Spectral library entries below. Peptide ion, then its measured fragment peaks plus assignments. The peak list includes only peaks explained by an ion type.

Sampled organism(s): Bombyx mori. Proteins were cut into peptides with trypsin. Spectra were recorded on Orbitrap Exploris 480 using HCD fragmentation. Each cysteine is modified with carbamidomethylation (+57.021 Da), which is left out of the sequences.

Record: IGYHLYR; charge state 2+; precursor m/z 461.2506
110.071 : 78.3 [imm H]
136.076 : 100.0 [imm Y]
143.118 : 15.9 [a(2)+]
153.103 : 10.8 [b(2)-H2O+]
158.092 : 8.1 [y(1)-NH3+]
171.113 : 16.2 [b(2)+]
175.120 : 42.6 [y(1)+]
251.151 : 10.5 [int(HL)]
273.134 : 6.7 [int(YH-CO)]
294.667 : 82.7 [y(4)++]
301.129 : 10.8 [int(YH)]
338.184 : 25.7 [y(2)+]
358.151 : 15.4 [int(GYH)]
376.199 : 17.6 [y(5)++]
404.710 : 38.1 [y(6)++]
443.245 : 7.4 [a(4)+]
451.267 : 56.4 [y(3)+]
471.238 : 11.0 [b(4)+]
588.328 : 60.3 [y(4)+]
751.391 : 22.0 [y(5)+]
808.411 : 79.0 [y(6)+]
Estimated probability: 0.99

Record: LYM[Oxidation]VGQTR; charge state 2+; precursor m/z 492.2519
104.053 : 10.0 [imm M]
112.087 : 22.3 [imm R-NH3]
136.076 : 100.0 [imm Y]
158.093 : 35.7 [y(1)-NH3+]
175.119 : 90.1 [y(1)+]
249.161 : 37.6 [a(2)+]
277.155 : 11.3 [b(2)+]
461.248 : 32.3 [y(4)+]
483.247 : 11.3 [prec-H2O++]
483.746 : 12.7 [prec-NH3++]
560.317 : 43.6 [y(5)+]
643.354 : 46.7 [y(6)-CH4SO+]
707.355 : 31.7 [y(6)+]
Estimated probability: 0.98

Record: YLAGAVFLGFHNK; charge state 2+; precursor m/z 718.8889
200.103 : 11.5 [int(AGA)]
228.134 : 7.8 [int(GAV)]
244.129 : 7.8 [y(2)-NH3+]
249.160 : 100.0 [a(2)+]
261.154 : 12.7 [y(2)+]
277.155 : 42.9 [b(2)+]
398.215 : 26.0 [y(3)+]
545.291 : 10.3 [y(4)+]
602.297 : 70.1 [y(5)+]
715.394 : 17.4 [y(6)+]
862.459 : 37.6 [y(7)+]
961.525 : 18.5 [y(8)+]
1032.548 : 8.8 [y(9)+]
1089.591 : 24.3 [y(10)+]
1160.625 : 50.9 [y(11)+]
Estimated probability: 0.99

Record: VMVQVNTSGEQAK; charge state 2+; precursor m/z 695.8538
147.113 : 24.7 [y(1)+]
200.139 : 9.7 [y(2)-H2O+]
203.122 : 100.0 [a(2)+]
216.097 : 5.7 [int(NT)]
218.150 : 7.7 [y(2)+]
228.134 : 52.4 [int(VQ)]
231.117 : 97.6 [b(2)+]
328.197 : 6.1 [y(3)-H2O+]
330.185 : 18.5 [b(3)+]
346.209 : 9.5 [y(3)+]
359.175 : 13.3 [int(MVQ)]
458.243 : 15.5 [b(4)+]
475.255 : 5.7 [y(4)+]
522.259 : 11.1 [y(10)-H2O++]
532.275 : 14.7 [y(5)+]
720.354 : 22.6 [y(7)+]
816.390 : 5.7 [y(8)-H2O+]
817.374 : 11.0 [y(8)-NH3+]
834.397 : 73.6 [y(8)+]
916.449 : 10.1 [b(9)+]
933.464 : 72.5 [y(9)+]
1043.519 : 5.5 [y(10)-H2O+]
1044.501 : 26.0 [y(10)-NH3+]
1061.522 : 31.1 [y(10)+]
1160.591 : 25.5 [y(11)+]
Estimated probability: 0.99

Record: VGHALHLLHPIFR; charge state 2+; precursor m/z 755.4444
175.119 : 33.8 [y(1)+]
266.126 : 15.0 [int(GHA)]
294.156 : 62.5 [b(3)+]
337.199 : 16.3 [a(4)+]
365.193 : 62.6 [b(4)+]
379.207 : 10.0 [int(GHAL)]
450.284 : 16.7 [a(5)+]
478.281 : 34.2 [b(5)+]
532.324 : 64.4 [y(4)+]
587.345 : 12.6 [a(6)+]
615.338 : 25.2 [b(6)+]
669.384 : 54.6 [y(5)+]
677.403 : 14.6 [y(11)++]
728.422 : 26.4 [b(7)+]
782.468 : 53.6 [y(6)+]
841.509 : 19.1 [b(8)+]
895.553 : 58.0 [y(7)+]
978.570 : 15.9 [b(9)+]
1032.611 : 100.0 [y(8)+]
1145.698 : 50.9 [y(9)+]
1216.732 : 34.0 [y(10)+]
Estimated probability: 0.99

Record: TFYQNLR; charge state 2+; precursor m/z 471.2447
101.071 : 34.5 [imm Q]
120.081 : 27.7 [imm F]
136.076 : 36.2 [imm Y]
175.119 : 10.8 [y(1)+]
221.129 : 100.0 [a(2)+]
249.124 : 12.3 [b(2)+]
402.246 : 10.0 [y(3)+]
513.283 : 5.8 [y(4)-NH3+]
530.305 : 25.7 [y(4)+]
693.368 : 86.1 [y(5)+]
840.439 : 6.1 [y(6)+]
Estimated probability: 0.99